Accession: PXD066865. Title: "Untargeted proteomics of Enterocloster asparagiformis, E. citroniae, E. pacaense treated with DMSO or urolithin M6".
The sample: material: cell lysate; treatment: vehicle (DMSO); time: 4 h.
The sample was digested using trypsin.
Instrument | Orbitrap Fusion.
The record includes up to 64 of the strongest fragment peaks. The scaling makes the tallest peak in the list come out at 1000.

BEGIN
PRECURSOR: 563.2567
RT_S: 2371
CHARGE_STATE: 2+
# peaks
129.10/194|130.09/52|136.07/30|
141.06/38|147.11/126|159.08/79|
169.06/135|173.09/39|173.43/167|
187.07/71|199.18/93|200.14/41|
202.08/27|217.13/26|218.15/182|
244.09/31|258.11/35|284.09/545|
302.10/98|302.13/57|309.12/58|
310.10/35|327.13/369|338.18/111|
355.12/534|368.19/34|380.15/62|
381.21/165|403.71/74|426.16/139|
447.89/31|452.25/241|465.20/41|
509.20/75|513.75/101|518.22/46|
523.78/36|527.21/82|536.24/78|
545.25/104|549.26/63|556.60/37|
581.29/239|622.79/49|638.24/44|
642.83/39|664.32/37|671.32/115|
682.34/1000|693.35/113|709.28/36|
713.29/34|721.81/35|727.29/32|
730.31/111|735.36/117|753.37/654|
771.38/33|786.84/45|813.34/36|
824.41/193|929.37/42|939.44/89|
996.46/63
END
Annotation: 147.11 -> y1+, 218.15 -> y2+, 381.21 -> y3+, 452.25 -> y4+, 581.29 -> y5+, 682.34 -> y6+, 753.37 -> y7+, 824.41 -> y8+, 939.44 -> y9+, 996.46 -> y10+, 187.07 -> b2+, 302.10 -> b3+, 129.10 -> y1-H2O+, 130.09 -> y1-NH3+, 200.14 -> y2-H2O+, 664.32 -> y6-H2O+, 735.36 -> y7-H2O+, 368.19 -> y7-H2O++, 403.71 -> y8-H2O++, 169.06 -> b2-H2O+, 284.09 -> b3-H2O+, 355.12 -> b4-H2O+, 426.16 -> b5-H2O+, 727.29 -> b8-H2O+, 159.08 -> a2+, 173.09 -> AT internal, 244.09 -> GDA internal, 258.11 -> DAA internal, 302.13 -> ATE internal, 465.20 -> TEAY internal, 136.07 -> imm Y
Best hit: EGDAATEAYAK
Estimated probability: 99%
Other candidates: none in contention
Mods: none
Mass error: +0.2 ppm
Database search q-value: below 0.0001
Protein: Phosphoglycerate kinase (pgk, C0CYP0)
Species: [Clostridium] asparagiforme
Observed mass: 1124.499 Da
Order not shown by the fragments: none